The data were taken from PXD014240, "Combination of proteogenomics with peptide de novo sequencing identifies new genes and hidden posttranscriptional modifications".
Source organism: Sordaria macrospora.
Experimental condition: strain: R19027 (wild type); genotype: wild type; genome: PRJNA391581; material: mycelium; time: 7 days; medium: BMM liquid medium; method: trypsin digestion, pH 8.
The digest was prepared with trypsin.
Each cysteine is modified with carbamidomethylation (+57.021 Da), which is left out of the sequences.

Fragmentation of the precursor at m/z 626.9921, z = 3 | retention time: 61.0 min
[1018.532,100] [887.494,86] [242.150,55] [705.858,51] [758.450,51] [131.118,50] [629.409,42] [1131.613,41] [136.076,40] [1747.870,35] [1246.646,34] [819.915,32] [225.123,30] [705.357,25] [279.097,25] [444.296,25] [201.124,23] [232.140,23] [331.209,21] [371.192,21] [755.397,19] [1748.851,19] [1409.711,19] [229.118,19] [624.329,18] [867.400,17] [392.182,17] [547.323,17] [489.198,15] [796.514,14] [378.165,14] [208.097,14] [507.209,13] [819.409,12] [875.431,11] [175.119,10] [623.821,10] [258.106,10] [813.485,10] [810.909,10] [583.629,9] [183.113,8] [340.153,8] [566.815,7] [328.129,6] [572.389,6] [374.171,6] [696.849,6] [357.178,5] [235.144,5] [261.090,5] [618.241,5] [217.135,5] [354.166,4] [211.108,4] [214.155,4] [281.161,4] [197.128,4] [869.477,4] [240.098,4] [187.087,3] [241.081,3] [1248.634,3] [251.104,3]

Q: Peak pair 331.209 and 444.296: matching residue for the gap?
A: Here the gap is 113.087, a match for leucine or isoleucine (L/I) with its residue mass of 113.084.

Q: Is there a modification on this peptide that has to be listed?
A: None to report.

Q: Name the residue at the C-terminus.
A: Arginine, R.

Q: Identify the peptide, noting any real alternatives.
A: LQEVYDLMEEGKIVGR - confident

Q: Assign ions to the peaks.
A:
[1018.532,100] [y9] [887.494,86] [y8] [242.150,55] [b2] [705.858,51] [n/a] [758.450,51] [y7] [131.118,50] [n/a] [629.409,42] [y6] [1131.613,41] [y10] [136.076,40] [imm(Y)] [1747.870,35] [y15-H2O] [1246.646,34] [y11] [819.915,32] [n/a] [225.123,30] [b2-NH3] [705.357,25] [y12^2] [279.097,25] [int. YD] [444.296,25] [y4] [201.124,23] [int. EV-CO] [232.140,23] [y2] [331.209,21] [y3] [371.192,21] [b3] [755.397,19] [n/a] [1748.851,19] [y15-NH3] [1409.711,19] [y12] [229.118,19] [int. EV] [624.329,18] [n/a] [867.400,17] [n/a] [392.182,17] [int. EVY] [547.323,17] [n/a] [489.198,15] [int. DLME] [796.514,14] [n/a] [378.165,14] [int. VYD] [208.097,14] [n/a] [507.209,13] [int. EVYD] [819.409,12] [y14^2] [875.431,11] [n/a] [175.119,10] [y1] [623.821,10] [y11^2] [258.106,10] [int. QE] [813.485,10] [n/a] [810.909,10] [n/a] [583.629,9] [n/a] [183.113,8] [n/a] [340.153,8] [n/a] [566.815,7] [n/a] [328.129,6] [n/a] [572.389,6] [y5] [374.171,6] [int. EVY-H2O] [696.849,6] [y12-NH3^2] [357.178,5] [int. QEV] [235.144,5] [n/a] [261.090,5] [int. ME] [618.241,5] [n/a] [217.135,5] [n/a] [354.166,4] [b3-NH3] [211.108,4] [int. EV-H2O] [214.155,4] [a2] [281.161,4] [n/a] [197.128,4] [n/a] [869.477,4] [y8-H2O] [240.098,4] [int. QE-H2O] [187.087,3] [n/a] [241.081,3] [n/a] [1248.634,3] [n/a] [251.104,3] [int. YD-CO]

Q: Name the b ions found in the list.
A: b2 and b3.

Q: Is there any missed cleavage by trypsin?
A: The count is 1, after K12.

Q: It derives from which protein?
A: alcohol dehydrogenase (SMACR_02442, A0A8S8ZTK0), residues 331 to 346.